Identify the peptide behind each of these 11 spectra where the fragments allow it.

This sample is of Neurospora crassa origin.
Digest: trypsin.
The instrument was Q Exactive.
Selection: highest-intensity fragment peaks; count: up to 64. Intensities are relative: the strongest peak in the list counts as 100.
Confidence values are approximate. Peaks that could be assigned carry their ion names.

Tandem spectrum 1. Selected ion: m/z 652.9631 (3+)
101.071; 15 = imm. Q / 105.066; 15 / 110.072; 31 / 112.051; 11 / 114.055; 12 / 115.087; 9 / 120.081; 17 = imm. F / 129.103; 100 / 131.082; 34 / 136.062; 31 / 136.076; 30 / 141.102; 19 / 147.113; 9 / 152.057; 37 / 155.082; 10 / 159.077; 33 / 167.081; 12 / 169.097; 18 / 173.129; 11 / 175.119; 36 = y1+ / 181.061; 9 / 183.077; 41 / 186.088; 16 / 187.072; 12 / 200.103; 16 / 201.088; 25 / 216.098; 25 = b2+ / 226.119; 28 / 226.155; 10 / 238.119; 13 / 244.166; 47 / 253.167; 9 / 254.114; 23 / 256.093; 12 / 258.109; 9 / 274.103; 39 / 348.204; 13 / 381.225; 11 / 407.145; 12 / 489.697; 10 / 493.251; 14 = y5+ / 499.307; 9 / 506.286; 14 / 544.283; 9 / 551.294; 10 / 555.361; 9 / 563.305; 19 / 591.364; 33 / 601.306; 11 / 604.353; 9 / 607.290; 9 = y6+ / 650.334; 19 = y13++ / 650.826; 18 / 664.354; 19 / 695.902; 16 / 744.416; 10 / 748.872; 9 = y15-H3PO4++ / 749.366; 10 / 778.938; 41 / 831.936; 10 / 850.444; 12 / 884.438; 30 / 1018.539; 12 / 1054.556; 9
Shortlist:
* SQFNT(ph)PSSARPPNGGFGR | highly likely
Molecular formula: C80H122N27O29P
Measured neutral mass: 1955.867 Da

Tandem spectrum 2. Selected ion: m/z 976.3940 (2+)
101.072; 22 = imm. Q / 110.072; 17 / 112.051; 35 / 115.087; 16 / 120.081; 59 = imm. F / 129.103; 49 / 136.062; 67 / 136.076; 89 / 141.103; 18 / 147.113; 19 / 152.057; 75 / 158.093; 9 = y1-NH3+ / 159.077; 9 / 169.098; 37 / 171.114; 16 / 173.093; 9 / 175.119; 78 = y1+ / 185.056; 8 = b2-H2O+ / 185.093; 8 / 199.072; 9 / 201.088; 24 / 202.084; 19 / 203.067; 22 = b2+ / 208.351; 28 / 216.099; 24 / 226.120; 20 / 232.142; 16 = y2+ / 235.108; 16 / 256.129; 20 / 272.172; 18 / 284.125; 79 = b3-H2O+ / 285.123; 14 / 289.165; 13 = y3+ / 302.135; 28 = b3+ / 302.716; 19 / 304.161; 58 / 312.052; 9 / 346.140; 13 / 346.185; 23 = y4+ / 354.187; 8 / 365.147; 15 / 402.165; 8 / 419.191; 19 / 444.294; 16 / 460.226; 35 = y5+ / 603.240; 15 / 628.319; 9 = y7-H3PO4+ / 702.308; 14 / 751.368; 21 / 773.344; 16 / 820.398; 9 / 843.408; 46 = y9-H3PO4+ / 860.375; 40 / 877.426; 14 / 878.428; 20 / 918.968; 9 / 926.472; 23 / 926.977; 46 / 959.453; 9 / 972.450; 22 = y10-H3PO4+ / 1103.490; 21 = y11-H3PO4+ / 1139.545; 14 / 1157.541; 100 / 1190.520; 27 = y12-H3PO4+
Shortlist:
* DSVFSQSMESQS(ph)VNGGGR | more likely than not
* DSVFSQSMES(ph)QSVNGGGR | less likely
Measured neutral mass: 1950.773 Da

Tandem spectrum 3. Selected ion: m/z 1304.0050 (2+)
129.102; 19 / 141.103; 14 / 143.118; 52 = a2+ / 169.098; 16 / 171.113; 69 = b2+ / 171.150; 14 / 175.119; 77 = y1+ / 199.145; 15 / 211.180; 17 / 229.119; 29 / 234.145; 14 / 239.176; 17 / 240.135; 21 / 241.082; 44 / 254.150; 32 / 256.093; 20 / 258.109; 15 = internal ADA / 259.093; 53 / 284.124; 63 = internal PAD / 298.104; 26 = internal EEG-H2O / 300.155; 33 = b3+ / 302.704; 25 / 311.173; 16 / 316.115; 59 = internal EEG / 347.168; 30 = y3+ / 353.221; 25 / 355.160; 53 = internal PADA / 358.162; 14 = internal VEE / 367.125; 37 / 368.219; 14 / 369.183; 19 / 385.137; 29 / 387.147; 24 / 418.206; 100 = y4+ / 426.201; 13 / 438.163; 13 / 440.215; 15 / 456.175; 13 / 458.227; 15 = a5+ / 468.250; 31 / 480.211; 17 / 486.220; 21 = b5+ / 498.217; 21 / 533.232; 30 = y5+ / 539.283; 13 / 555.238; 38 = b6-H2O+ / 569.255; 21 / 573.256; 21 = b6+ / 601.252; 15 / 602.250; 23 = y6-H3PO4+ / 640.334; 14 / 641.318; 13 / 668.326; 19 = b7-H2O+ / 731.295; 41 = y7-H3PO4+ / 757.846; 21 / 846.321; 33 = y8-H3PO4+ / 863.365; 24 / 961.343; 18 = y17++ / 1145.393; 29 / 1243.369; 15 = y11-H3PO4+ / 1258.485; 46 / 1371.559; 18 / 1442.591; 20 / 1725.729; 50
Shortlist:
* AVEEGSLPADALLS(ph)DDDES(ph)DAGDR | almost certain
Molecular formula: C98H157N27O52P2
Measured neutral mass: 2605.995 Da

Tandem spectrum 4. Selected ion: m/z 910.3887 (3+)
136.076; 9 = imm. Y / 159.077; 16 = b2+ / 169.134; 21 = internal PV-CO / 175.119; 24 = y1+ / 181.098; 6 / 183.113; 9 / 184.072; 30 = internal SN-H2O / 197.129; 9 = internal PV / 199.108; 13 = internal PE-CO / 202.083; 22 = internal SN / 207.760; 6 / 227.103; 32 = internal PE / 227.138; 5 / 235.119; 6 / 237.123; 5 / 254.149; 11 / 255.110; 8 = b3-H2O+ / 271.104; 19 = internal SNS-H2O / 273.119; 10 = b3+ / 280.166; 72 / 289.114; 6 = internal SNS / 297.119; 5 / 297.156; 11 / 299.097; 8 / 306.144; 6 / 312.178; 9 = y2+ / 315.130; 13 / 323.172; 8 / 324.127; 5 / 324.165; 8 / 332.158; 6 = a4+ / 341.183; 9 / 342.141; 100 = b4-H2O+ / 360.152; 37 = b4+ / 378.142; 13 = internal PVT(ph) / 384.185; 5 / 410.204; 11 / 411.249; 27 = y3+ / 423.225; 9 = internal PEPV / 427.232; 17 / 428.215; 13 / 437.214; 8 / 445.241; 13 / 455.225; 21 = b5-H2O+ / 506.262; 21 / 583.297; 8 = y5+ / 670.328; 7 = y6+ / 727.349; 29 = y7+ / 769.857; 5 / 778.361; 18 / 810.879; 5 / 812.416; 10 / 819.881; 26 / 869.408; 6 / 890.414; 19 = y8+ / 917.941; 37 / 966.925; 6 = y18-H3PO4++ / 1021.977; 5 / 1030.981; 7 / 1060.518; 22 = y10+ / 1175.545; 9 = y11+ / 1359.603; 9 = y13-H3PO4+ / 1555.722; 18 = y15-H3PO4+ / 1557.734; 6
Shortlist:
* ASNSIPEPVT(ph)PVS(ph)DDGLYGSGDVHR | almost certain
Molecular formula: C109H171N31O47P2
Measured neutral mass: 2728.144 Da

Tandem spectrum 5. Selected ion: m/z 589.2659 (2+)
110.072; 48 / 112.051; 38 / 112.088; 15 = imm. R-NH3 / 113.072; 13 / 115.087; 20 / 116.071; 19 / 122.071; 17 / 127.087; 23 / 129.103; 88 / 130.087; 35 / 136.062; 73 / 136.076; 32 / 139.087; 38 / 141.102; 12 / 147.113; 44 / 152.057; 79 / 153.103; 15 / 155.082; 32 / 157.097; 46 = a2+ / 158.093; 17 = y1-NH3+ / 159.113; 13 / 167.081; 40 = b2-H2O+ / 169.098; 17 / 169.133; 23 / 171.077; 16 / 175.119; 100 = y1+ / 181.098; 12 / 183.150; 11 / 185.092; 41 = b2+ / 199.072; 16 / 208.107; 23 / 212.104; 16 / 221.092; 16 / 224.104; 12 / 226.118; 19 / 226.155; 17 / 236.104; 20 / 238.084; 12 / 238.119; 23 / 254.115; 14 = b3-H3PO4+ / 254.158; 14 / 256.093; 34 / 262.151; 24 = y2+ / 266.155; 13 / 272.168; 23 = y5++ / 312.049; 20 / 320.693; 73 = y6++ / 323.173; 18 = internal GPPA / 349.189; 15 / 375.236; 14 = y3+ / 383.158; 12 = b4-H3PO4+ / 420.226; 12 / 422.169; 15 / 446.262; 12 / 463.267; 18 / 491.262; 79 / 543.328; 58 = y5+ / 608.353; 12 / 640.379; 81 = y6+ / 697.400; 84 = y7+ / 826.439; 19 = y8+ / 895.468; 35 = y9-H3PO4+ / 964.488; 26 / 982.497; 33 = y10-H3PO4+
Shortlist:
* PSS(ph)EGPPALSR | almost certain
Molecular formula: C46H77N14O20P
Measured neutral mass: 1176.517 Da

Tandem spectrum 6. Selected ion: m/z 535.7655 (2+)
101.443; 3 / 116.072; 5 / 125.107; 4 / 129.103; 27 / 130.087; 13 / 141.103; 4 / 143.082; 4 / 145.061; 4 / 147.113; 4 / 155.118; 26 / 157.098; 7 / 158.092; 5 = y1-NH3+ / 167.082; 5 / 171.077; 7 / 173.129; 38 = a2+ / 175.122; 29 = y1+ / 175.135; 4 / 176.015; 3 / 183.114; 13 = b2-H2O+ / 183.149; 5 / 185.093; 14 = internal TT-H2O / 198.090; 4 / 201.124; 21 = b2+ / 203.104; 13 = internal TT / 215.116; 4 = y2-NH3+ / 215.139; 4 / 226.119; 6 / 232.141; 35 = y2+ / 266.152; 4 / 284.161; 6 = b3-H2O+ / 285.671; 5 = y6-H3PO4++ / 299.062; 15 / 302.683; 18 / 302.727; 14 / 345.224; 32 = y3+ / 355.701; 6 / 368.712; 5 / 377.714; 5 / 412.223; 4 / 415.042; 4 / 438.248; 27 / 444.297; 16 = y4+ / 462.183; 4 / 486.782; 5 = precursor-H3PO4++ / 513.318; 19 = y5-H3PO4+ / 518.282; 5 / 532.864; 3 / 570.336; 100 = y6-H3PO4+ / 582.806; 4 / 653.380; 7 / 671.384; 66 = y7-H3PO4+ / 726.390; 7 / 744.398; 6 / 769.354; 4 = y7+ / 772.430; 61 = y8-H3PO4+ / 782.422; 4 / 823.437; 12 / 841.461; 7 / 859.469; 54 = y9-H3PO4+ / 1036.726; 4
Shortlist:
* LSTTGS(ph)VLGR | almost certain
Molecular formula: C41H76N13O18P
Measured neutral mass: 1069.516 Da

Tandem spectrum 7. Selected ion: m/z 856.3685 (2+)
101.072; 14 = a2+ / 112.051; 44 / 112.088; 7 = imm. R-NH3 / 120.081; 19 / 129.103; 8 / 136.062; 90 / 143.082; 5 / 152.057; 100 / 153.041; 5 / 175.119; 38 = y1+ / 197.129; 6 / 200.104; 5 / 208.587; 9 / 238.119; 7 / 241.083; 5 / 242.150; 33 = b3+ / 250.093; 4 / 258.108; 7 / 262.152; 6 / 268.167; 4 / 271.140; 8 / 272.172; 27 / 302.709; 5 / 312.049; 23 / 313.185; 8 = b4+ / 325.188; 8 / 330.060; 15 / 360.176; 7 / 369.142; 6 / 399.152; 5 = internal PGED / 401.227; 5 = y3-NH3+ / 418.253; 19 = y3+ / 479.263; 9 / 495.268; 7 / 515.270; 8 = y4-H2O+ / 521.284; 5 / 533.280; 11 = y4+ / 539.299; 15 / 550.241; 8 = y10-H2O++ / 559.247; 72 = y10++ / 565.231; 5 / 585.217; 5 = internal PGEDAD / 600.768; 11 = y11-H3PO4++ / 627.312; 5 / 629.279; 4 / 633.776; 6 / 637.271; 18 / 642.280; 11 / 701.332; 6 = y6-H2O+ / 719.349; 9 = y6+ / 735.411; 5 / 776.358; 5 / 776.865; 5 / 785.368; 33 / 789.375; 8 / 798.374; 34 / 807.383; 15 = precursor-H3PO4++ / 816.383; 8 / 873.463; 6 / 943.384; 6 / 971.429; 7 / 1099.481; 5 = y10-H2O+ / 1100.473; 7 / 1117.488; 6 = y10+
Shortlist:
* GALATT(ph)PGEDADDSRR | almost certain
Molecular formula: C64H107N22O31P
Measured neutral mass: 1710.722 Da

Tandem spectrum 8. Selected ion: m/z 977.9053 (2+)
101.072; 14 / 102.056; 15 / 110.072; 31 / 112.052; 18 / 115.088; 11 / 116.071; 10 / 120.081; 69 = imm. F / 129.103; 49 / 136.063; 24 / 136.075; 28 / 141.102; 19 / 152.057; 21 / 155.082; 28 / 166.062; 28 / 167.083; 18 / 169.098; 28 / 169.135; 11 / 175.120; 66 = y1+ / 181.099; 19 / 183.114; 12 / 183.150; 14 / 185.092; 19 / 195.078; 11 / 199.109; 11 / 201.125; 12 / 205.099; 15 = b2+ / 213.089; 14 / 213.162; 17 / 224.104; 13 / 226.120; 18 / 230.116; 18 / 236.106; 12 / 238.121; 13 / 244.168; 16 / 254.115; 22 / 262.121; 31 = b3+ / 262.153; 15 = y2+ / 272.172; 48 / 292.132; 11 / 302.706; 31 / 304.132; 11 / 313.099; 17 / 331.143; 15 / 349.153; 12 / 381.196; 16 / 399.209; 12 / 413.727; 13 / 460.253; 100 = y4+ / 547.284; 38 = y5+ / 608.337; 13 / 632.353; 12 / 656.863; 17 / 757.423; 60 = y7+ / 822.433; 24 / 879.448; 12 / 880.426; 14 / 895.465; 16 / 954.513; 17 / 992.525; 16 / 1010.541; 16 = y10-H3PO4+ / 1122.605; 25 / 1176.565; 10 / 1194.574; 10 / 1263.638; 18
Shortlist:
* FGGFS(ph)PSSPSS(ph)PLSPTSR | about even
* FGGFSPSS(ph)PSS(ph)PLSPTSR | less likely
* FGGFSPS(ph)SPSS(ph)PLSPTSR | less likely
* FGGFS(ph)PSS(ph)PSSPLSPTSR | less likely
Measured neutral mass: 1953.796 Da

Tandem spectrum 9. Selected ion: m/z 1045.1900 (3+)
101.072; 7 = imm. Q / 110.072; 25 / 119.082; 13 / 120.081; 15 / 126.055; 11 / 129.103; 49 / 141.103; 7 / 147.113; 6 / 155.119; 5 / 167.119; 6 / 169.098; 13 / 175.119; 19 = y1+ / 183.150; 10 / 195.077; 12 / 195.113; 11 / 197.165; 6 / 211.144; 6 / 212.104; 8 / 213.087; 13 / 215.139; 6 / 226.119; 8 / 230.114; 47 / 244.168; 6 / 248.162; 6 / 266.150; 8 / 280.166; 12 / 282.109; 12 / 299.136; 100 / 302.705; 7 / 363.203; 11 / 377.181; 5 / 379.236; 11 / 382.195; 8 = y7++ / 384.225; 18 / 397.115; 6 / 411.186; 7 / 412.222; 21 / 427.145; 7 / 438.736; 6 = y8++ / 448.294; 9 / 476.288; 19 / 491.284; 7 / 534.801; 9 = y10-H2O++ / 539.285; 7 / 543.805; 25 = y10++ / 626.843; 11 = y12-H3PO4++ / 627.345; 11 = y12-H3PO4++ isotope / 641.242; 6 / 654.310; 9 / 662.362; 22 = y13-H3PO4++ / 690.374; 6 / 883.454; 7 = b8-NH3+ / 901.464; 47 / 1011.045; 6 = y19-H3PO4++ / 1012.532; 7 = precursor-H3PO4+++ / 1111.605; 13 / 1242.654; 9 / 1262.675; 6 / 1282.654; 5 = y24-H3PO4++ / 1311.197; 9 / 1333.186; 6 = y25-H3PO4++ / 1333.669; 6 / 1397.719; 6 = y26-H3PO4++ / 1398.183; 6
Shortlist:
* KLETGLEEDQVIIEDAPS(ph)PIIGSSNSRR | highly likely
Molecular formula: C129H218N37O51P
Measured neutral mass: 3132.548 Da

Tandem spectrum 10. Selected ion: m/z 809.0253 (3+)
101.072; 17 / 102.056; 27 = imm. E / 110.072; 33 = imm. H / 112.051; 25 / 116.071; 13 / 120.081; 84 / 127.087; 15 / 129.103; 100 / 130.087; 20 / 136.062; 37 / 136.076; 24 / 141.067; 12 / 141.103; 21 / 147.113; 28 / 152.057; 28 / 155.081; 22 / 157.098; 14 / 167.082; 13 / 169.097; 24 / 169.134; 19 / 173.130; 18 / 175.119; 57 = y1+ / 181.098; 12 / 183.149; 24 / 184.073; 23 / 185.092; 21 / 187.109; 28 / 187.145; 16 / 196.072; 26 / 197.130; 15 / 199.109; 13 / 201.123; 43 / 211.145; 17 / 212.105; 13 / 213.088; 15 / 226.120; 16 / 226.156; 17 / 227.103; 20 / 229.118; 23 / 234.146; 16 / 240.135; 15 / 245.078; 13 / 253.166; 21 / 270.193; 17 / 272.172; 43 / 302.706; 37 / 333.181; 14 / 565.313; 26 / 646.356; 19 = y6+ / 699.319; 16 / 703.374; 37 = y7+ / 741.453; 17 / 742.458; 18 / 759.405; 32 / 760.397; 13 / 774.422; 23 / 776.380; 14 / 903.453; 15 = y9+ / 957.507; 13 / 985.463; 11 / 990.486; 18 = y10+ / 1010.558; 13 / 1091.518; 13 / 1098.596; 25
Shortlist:
* GSS(ph)VKEGHNEAGTTSEAGPSLSSR | about even
* GS(ph)SVKEGHNEAGTTSEAGPSLSSR | less likely
* GSSVKEGHNEAGT(ph)TSEAGPSLSSR | less likely
* GSSVKEGHNEAGTT(ph)SEAGPSLSSR | less likely
Measured neutral mass: 2424.054 Da

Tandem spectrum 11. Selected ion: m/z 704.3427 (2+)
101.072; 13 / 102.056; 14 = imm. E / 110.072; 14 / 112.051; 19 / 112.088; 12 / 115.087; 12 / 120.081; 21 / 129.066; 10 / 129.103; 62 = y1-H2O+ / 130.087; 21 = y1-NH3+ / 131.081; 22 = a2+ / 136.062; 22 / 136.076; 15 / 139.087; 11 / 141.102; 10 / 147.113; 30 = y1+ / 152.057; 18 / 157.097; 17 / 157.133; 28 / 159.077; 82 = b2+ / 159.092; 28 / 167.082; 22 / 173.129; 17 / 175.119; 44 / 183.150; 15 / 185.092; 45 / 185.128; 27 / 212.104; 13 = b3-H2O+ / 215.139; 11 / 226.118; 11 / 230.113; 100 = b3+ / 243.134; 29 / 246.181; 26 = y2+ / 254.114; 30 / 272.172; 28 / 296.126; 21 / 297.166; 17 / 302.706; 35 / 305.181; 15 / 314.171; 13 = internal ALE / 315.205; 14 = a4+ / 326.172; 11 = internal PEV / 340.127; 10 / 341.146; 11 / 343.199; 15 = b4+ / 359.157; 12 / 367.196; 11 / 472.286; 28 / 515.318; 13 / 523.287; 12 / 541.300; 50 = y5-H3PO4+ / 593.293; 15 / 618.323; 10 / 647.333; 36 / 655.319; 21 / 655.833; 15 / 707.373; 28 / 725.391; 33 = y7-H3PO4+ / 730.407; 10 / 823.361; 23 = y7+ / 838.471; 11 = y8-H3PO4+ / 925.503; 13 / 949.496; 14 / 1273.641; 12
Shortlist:
* SAALELPSS(ph)PEVK | highly likely
* SAALELPS(ph)SPEVK | less likely
Molecular formula: C58H99N14O24P
Measured neutral mass: 1406.671 Da